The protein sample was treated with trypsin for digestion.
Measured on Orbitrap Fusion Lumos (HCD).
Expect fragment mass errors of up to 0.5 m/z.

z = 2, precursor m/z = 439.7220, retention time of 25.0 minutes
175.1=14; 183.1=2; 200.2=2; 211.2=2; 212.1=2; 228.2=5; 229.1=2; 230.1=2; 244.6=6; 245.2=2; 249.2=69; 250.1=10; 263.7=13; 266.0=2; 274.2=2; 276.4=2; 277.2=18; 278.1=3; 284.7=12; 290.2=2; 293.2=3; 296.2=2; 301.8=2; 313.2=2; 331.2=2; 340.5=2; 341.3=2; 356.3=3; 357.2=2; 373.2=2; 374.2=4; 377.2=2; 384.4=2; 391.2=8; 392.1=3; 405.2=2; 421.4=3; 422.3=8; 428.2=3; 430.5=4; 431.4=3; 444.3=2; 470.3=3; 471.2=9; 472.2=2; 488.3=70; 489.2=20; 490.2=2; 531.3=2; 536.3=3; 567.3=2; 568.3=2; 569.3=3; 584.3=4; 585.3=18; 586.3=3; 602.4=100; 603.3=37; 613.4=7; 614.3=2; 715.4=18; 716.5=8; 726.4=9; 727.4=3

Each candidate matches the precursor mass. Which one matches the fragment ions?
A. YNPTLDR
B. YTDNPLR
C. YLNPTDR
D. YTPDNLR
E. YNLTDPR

Option: C; peptide: YLNPTDR.

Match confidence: high, 99%
Assigned peaks:
175.1 y1
249.2 a2
277.2 b2
290.2 y2
471.2 b4-17 or y4-17
488.3 y4
489.2 y4+i
584.3 y5-18
585.3 y5-17
586.3 y5-17+i
602.4 y5
603.3 y5+i
715.4 y6
716.5 y6+i